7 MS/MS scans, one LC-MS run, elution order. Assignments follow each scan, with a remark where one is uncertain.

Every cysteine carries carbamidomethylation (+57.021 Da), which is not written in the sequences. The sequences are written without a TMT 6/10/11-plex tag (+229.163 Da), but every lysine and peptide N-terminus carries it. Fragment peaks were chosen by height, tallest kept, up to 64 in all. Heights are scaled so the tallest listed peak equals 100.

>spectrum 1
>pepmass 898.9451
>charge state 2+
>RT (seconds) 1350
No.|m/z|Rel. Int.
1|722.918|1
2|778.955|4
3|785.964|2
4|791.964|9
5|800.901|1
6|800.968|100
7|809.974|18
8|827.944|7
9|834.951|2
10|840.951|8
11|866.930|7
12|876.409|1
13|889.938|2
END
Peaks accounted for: p-H2O++ at 889.938
Rank 1: KTS(+79.97)SSS(+79.97)RQAAR
How sure: 10%
Could also be: KTSS(+79.97)SS(+79.97)RQAAR (prob. 10%); KTS(+79.97)SS(+79.97)SRQAAR (prob. 5%); KTSSS(+79.97)S(+79.97)RQAAR (prob. 5%)

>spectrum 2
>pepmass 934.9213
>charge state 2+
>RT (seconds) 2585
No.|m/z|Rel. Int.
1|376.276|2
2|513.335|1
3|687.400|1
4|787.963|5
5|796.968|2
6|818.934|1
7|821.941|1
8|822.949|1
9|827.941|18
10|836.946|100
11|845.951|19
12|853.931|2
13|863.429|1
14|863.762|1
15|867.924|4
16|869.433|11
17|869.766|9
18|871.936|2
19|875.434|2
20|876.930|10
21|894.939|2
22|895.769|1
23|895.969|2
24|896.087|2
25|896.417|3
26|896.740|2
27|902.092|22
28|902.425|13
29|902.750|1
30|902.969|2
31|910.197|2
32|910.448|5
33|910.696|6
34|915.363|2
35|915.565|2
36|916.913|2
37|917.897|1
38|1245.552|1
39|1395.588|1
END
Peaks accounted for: y1 +K at 376.276 | y2 +H at 513.335 | y4 +SS at 687.400 | y8 at 1245.552 | b10-H3PO4 at 1395.588
Rank 1: S(+79.97)NIYNNS(+79.97)SSHK
How sure: 65%
Could also be: S(+79.97)NIY(+79.97)NNSSSHK (prob. 15%)

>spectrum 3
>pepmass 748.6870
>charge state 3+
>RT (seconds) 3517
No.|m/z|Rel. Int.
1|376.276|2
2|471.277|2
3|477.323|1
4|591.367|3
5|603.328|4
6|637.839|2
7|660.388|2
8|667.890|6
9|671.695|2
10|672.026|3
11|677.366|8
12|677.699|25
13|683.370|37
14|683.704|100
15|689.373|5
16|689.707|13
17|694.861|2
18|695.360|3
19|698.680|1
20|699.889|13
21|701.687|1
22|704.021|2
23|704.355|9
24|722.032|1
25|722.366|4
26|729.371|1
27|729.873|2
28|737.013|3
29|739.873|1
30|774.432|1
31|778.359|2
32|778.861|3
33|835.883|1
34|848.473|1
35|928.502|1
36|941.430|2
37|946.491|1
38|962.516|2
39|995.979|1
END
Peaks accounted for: y1 +K at 376.276 | y2 +T at 477.323 | y3 +N at 591.367 | b5 at 848.473 | b6 +N at 962.516 | b8++ +SR at 603.328 | y4-H3PO4 at 660.388 | y5-H3PO4 at 774.432 | y6-H3PO4 at 941.430 | b9-H3PO4++ at 637.839 | b10-H3PO4++ at 694.861 | b11-H3PO4++ at 778.359 | b10-H3PO4++ isotope at 695.360 | b11-H3PO4++ isotope at 778.861
Rank 1: ELNYVNSRS(+79.97)NS(+79.97)NTK
How sure: 85%

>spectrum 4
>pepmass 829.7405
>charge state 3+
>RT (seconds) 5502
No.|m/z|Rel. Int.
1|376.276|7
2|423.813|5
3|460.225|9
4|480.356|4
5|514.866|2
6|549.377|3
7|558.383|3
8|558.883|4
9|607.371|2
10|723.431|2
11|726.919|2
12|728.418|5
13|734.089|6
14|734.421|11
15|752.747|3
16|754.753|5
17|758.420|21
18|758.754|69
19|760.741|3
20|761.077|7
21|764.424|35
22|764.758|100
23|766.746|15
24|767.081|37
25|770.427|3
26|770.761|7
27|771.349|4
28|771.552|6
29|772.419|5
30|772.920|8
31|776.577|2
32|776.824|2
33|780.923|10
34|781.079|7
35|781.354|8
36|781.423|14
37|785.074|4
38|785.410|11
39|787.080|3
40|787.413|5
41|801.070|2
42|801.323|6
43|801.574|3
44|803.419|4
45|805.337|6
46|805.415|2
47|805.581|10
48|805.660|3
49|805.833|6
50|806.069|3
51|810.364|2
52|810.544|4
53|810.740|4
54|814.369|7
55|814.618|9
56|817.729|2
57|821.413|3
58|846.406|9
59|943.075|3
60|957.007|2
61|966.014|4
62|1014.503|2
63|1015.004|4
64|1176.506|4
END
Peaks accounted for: y1 +K at 376.276 | y3++ +LK at 423.813 | y4++ +I at 480.356 | y6++ +SS(+79.97) at 607.371 | y9++ +TCS(+79.97) at 821.413 | y13++ at 1014.503 | b2 +DD at 460.225 | b6 at 846.406 | y5-H3PO4++ at 514.866 | y6-H3PO4++ at 558.383 | y9-H3PO4++ at 772.419 | b9-H3PO4 at 1176.506 | y6-H3PO4++ isotope at 558.883 | y9-H3PO4++ isotope at 772.920 | y13++ isotope at 1015.004
Rank 1: DDGLTDTCS(+79.97)SS(+79.97)ILKK
How sure: 55%
Could also be: DDGLTDT(+79.97)CSSS(+79.97)ILKK (prob. 20%); DDGLTDTCS(+79.97)S(+79.97)SILKK (prob. 5%)

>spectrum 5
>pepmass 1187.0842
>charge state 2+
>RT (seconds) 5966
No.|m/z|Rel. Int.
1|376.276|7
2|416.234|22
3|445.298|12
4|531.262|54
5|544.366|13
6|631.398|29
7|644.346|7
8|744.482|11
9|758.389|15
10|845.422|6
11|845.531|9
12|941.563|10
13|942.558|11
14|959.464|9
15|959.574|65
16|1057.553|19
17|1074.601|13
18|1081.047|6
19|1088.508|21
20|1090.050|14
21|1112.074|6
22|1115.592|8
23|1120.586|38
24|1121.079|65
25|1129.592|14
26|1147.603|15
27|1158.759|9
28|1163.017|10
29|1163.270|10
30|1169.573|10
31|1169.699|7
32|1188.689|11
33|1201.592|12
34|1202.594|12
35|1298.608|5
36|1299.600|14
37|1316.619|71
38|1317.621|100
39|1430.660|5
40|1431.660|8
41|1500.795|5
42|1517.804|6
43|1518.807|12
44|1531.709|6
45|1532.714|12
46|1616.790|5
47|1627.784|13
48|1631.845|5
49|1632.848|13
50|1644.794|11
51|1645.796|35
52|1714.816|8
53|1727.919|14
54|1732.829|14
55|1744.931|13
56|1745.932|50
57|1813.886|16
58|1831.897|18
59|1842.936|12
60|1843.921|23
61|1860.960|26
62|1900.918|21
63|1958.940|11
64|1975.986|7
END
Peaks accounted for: y1 +K at 376.276 | y7 at 1057.553 | b2 +AD at 416.234 | b3 +D at 531.262 | b4 +L at 644.346 | b5 +N at 758.389 | b6 +S at 845.422 | b7 +N at 959.464 | b8 +E at 1088.508 | b9 +L at 1201.592 | b10 +D at 1316.619 | b11 +N at 1430.660 | b12 +T at 1531.709 | b13 +L at 1644.794 | y2-H3PO4 at 445.298 | y3-H3PO4 at 544.366 | y4-H3PO4 at 631.398 | y5-H3PO4 at 744.482 | y6-H3PO4 at 845.531 | y7-H3PO4 at 959.574 | y8-H3PO4 at 1074.601 | y12-H3PO4 at 1517.804 | y13-H3PO4 at 1631.845 | y14-H3PO4 at 1744.931 | b10-H2O at 1298.608 | b10-NH3 at 1299.600 | a13 at 1616.790 | b9 isotope at 1202.594 | b10 isotope at 1317.621 | b11 isotope at 1431.660
Rank 1: ADDLNSNELDNTLSVS(+79.97)K
How sure: 98%

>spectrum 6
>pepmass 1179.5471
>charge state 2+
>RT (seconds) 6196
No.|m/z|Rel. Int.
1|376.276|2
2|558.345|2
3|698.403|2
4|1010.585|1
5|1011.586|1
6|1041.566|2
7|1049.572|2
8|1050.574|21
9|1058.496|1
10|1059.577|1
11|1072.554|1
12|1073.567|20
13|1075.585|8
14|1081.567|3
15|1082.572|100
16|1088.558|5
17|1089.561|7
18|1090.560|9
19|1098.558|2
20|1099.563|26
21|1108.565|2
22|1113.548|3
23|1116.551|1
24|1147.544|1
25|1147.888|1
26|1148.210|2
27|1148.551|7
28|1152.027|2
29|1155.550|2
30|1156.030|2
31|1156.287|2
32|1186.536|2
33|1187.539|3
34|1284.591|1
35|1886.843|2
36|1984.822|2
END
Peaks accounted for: y1 +K at 376.276 | b3 +SIQ at 558.345 | b8 at 1186.536 | y7-NH3 at 1058.496 | y8-CH4SO at 1108.565 | y8-NH3 at 1155.550 | y9-NH3 at 1284.591 | b5-H3PO4 at 698.403 | b8-H3PO4 at 1088.558 | p-CH4SO++ at 1147.544 | b8-H3PO4 isotope at 1089.561 | b8-H3PO4 2nd isotope at 1090.560
Rank 1: SIQAS(+79.97)NFEPSGS(+79.97)M(+15.99)QLK
How sure: 45%
Could also be: SIQAS(+79.97)NFEPS(+79.97)GSM(+15.99)QLK (prob. 40%)

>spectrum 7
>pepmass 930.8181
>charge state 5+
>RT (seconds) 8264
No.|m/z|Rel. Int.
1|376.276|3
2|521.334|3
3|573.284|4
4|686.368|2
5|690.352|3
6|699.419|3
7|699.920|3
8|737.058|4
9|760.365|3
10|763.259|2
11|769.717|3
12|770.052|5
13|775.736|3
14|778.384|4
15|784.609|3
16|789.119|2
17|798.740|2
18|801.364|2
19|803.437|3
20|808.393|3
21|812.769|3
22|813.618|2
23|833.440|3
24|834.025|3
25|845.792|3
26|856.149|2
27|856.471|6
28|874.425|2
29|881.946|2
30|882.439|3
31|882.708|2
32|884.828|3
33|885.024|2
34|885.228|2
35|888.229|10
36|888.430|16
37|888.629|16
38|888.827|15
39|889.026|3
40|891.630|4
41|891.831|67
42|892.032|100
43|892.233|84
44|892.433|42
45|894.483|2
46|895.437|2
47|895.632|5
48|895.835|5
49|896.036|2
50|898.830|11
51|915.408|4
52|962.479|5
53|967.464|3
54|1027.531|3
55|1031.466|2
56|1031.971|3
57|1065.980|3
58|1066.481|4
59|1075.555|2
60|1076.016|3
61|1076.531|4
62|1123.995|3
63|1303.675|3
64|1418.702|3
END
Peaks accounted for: y1 +K at 376.276 | y5++ at 521.334 | y8++ +INE at 699.419 | y14++ at 1076.016 | y15+++ +R at 769.717 | b3 +NND at 573.284 | b4 +I at 686.368 | b5 +F at 833.440 | b6 +E at 962.479 | b7 +I at 1075.555 | b9 +LD at 1303.675 | b10 +D at 1418.702 | b11++ +H at 778.384 | b15++ at 1031.466 | b18+++ +S(+79.97)DR at 834.025 | y11-H3PO4++ at 856.471 | b16-H3PO4++ at 1065.980 | y8++ isotope at 699.920 | y15+++ isotope at 770.052 | b15++ isotope at 1031.971 | b16-H3PO4++ isotope at 1066.481
Rank 1: NNDIFEILDDHFDEDS(+79.97)DRPEDMNS(+79.97)INEHGNKK
How sure: 90%

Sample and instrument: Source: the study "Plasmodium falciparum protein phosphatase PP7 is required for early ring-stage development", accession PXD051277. Sample organism: Plasmodium falciparum 3D7. Experimental condition: strain: 3D7 DiCre PP7-HA:loxP; material: schizonts (saponin-lysed parasite pellet); medium: RPMI 1640 with Albumax II in human erythrocytes; extract: SMOAC phosphopeptide enrichment, basic reversed-phase fractionation; tmt channels: vehicle (DMSO) vs rapamycin-induced PP7 disruption, 5 each; fraction: fraction 4. Peptides were generated by digestion with trypsin. Instrument and fragmentation method: Orbitrap Eclipse, CID.